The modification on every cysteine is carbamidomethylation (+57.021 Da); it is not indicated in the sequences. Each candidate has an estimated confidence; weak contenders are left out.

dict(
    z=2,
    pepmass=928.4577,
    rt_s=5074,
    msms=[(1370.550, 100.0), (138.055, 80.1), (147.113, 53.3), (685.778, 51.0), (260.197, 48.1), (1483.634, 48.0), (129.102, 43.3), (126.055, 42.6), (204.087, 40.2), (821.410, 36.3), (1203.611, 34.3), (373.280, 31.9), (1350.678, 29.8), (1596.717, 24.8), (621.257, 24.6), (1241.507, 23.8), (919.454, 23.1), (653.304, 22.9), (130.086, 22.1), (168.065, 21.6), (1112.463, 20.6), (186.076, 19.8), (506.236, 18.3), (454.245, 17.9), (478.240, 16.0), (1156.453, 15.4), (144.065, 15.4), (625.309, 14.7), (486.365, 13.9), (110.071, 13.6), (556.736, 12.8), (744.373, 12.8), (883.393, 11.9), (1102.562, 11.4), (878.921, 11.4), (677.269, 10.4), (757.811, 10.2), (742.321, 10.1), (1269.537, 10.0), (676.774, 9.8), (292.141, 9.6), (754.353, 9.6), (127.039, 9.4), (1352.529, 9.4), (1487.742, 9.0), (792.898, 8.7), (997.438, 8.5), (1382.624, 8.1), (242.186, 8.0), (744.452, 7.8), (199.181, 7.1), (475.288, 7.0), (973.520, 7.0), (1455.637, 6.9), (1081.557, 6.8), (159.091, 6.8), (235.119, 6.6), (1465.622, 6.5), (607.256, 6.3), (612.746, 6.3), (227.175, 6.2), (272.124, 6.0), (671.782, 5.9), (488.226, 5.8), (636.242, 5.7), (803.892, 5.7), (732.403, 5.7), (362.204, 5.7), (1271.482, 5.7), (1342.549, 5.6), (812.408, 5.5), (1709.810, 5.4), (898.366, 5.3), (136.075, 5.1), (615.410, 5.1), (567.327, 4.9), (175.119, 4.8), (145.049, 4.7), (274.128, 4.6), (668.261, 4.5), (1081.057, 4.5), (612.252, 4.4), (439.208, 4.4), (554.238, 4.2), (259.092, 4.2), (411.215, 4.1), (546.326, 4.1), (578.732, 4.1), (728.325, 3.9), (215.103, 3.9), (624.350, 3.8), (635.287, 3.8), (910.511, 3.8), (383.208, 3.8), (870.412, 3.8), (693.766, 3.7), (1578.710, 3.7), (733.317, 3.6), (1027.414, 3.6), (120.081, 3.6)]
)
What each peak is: 110.071 = H immonium, 120.081 = F immonium, 129.102 = y1-H2O, 130.086 = y1-NH3, 147.113 = y1, 199.181 = IL-CO internal, 215.103 = b2, 227.175 = IL internal, 235.119 = PH internal, 242.186 = y2-H2O, 259.092 = EE internal, 260.197 = y2, 272.124 = b3, 292.141 = GPH internal, 373.280 = y3, 439.208 = GPHF internal, 478.240 = a5, 486.365 = y4, 488.226 = b5-H2O, 506.236 = b5, 556.736 = b10 2+, 612.252 = b11-H2O 2+, 612.746 = b11-NH3 2+, 615.410 = y5, 621.257 = b11 2+, 625.309 = a6, 653.304 = b6, 676.774 = b12-H2O 2+, 677.269 = b12-NH3 2+, 685.778 = b12 2+, 733.317 = b13-H2O 2+, 742.321 = b13 2+, 744.373 = y12 2+, 744.452 = y6, 754.353 = b7, 792.898 = y13 2+, 812.408 = y14-H2O 2+, 821.410 = y14 2+, 870.412 = y15-NH3 2+, 878.921 = y15 2+, 883.393 = b8, 919.454 = prec-H2O 2+, 973.520 = y8, 997.438 = b9, 1102.562 = y9, 1112.463 = b10, 1203.611 = y10, 1241.507 = b11, 1342.549 = a12, 1350.678 = y11, 1352.529 = b12-H2O, 1370.550 = b12, 1455.637 = a13, 1465.622 = b13-H2O, 1483.634 = b13, 1487.742 = y12, 1578.710 = b14-H2O, 1596.717 = b14, 1709.810 = b15
Proposed peptides:
#1 VDGPHFTENDEEILLK [0.99]
Precursor error: +0.5 ppm; Explained intensity: 69%; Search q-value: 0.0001; Neutral mass: 1854.901 Da; Order not shown by the fragments: none

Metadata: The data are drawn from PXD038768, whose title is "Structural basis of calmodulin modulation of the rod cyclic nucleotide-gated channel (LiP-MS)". The sample originates from Bos taurus. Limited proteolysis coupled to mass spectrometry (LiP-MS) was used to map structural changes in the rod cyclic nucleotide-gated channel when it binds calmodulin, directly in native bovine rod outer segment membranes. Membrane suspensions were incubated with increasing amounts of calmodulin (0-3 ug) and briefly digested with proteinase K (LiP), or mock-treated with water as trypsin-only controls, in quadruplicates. Experimental condition: material: rod outer segment membranes. Proteins were cut into peptides with trypsin. Precursors were fragmented using HCD; instrument: Orbitrap Exploris 480.